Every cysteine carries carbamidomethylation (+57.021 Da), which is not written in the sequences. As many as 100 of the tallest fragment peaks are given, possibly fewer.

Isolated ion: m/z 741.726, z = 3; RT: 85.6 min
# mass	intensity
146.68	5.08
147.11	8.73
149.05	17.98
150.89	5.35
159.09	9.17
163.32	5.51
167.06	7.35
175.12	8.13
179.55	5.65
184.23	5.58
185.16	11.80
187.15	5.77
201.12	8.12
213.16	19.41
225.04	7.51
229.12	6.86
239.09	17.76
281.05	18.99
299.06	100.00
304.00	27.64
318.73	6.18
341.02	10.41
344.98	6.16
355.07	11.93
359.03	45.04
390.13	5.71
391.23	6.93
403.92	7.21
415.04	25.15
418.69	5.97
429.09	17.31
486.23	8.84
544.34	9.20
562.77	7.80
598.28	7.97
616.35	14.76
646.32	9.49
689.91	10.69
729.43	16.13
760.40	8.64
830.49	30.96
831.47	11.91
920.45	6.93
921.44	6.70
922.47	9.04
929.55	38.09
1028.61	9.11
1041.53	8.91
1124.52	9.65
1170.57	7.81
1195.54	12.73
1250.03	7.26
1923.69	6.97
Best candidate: VLNGPDGEGVADAVVTLNNQIK, very likely
Mods: none
Molecular formula: C95H159N27O34
Theoretical neutral mass: 2222.1543 Da
Explained intensity: 26%
Bond coverage: 8 of 21
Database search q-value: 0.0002
Source protein: BOS complex subunit NOMO1 (nomo, X1WEJ6)
Order not shown by the fragments: V1-L2, N3-D12, N18-I21
Ion assignments: 147.11 y1, 185.16 a2, 213.16 b2, 616.35 y5, 729.43 y6, 830.49 y7, 920.45 b10-H2O, 921.44 b10-NH3, 929.55 y8, 1028.61 y9, 1124.52 b12, 1195.54 b13

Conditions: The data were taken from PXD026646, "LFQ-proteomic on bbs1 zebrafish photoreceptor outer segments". The sample was obtained from Danio rerio. Recorded for this sample: material: photoreceptor outer segments (retina); genotype: bbs1 knockout; time: adult, 5 months; extract: sucrose gradient enriched outer segments. Digestion protease: trypsin. For these measurements the instrument was Q Exactive HF and fragmentation was done by HCD.